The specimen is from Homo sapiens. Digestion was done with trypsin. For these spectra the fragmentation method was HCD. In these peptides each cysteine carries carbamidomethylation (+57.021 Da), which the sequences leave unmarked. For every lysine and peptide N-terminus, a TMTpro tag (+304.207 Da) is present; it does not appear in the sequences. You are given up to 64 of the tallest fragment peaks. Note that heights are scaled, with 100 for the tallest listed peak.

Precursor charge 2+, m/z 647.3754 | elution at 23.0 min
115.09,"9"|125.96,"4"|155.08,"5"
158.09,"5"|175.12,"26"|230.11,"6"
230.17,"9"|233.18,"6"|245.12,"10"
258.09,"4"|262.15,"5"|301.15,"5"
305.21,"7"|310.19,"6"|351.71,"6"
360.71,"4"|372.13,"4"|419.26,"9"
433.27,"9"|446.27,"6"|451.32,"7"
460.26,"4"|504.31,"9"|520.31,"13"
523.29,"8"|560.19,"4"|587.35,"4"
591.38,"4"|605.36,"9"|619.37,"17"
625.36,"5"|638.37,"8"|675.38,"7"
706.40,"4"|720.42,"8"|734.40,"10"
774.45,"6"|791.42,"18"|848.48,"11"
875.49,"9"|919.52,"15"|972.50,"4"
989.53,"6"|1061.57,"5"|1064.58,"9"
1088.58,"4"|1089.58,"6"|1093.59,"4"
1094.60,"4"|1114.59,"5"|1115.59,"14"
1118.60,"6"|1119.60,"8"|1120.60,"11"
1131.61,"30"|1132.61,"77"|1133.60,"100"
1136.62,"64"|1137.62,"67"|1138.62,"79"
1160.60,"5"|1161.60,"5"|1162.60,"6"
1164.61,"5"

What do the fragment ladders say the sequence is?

The precursor at m/z 647.3754 with charge 2+ has a neutral mass of 1292.736 Da.

The y ladder begins at 19.018 (water plus a proton) and is read from the C-terminus:
y1 175.12: +156.10 = R
y2 262.15: +87.03 = S
y4 446.27: +184.12 = a gap that may be A + L/I (this step gives no order)
y6 675.38: +229.11 = a gap that may be Q + T (this step gives no order)
y7 774.45: +99.07 = V
y8 875.49: +101.04 = T
The gap from the last y ion to the whole peptide (MH+) is 418.25, which corresponds to N with the terminal +304.21

The b series is read from the N-terminus and starts from a proton (1.007):
b1 419.26: +418.25 = N with the terminal +304.21
b2 520.31: +101.05 = T
b3 619.37: +99.06 = V
b4 720.42: +101.05 = T
b5 848.48: +128.06 = Q
b6 919.52: +71.04 = A
From the last b ion to the whole peptide (MH+, less water): 356.21 = an unresolved gap

Joining the ladders at b 919.52 and y 262.15: 113.08 = L/I

We match the spectrum to NTVTQALSR, calculated mass 1292.737 Da. The ladders do not distinguish L from I.

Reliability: near certain, 99%
Peaks accounted for:
ion	m/z
y1-NH3+	158.09
y1+	175.12
y2-NH3+	245.12
y2+	262.15
cleaved tag	305.21
b1+	419.26
y4+	446.27
b2+	520.31
a3+	591.38
b3+	619.37
precursor-H2O++	638.37
y6+	675.38
b4+	720.42
y7+	774.45
b5+	848.48
y8+	875.49
b6+	919.52